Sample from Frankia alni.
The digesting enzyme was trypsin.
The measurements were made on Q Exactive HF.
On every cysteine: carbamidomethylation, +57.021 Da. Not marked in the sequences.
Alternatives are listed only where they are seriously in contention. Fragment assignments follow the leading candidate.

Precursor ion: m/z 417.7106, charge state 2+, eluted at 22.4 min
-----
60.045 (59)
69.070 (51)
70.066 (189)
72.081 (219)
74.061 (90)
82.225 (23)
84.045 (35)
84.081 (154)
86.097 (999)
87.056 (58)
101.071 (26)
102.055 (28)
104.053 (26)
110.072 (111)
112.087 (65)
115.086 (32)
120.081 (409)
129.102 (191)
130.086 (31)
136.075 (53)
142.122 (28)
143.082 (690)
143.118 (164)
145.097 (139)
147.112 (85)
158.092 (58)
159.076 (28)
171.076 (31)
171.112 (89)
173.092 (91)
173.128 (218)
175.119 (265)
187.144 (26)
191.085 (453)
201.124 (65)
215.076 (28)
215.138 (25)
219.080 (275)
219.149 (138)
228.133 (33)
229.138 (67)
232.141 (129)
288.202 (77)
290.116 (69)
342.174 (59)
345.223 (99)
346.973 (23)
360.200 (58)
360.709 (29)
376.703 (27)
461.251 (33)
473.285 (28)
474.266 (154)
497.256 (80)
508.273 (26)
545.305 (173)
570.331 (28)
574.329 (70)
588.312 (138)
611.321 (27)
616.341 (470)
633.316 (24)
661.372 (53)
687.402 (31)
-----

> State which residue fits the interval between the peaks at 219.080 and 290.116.
With a residue mass of 71.037, alanine (A) matches the gap of 71.036.

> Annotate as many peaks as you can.
- 175.119: y1
- 232.141: y2
- 345.223: y3
- 474.266: y4
- 545.305: y5
- 616.341: y6
- 219.080: b2
- 290.116: b3
- 158.092: y1-NH3
- 60.045: a1
- 191.085: a2
- 115.086: int AA-CO
- 143.082: int AA
- 143.118: int IG-CO
- 171.112: int IG
- 84.045: immonium E-H2O
- 86.097: immonium L/I
- 102.055: immonium E
- 104.053: immonium M
- 112.087: immonium R-NH3

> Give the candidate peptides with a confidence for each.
{"SMAAEIGR": "99%"}

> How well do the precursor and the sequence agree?
The m/z should be 417.7105 in theory, so the error is +0.1 ppm.

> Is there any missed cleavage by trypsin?
Missed cleavages: none.

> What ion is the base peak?
The peak at m/z 86.097 is immonium L/I: the immonium ion of leucine or isoleucine.

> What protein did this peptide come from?
Bifunctional protein FolD 1 (folD1, Q0RNE2), residues 8 to 15.